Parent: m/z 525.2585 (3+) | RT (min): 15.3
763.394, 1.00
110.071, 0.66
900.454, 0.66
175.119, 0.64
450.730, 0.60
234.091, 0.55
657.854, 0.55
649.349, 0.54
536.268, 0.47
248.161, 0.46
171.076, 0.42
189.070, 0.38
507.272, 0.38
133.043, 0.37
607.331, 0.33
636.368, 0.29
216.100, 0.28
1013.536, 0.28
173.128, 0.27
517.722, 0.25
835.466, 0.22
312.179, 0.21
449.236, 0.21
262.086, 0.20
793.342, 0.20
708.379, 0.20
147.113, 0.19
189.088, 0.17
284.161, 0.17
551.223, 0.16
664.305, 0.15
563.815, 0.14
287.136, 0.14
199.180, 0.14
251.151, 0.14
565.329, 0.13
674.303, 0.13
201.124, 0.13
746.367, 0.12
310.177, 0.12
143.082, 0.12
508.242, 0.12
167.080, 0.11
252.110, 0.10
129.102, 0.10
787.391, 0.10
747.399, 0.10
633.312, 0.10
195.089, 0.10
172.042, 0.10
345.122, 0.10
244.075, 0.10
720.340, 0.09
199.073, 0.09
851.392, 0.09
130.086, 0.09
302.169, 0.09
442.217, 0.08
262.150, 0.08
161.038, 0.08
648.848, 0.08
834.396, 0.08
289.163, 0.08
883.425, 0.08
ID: not identified
Measured neutral mass: 1572.754 Da

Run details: Species: Bos taurus. The sample: strain: Holstein; material: rumen epithelium. Enzyme: trypsin. Instrument used: Q Exactive HF. Fragmentation used: HCD.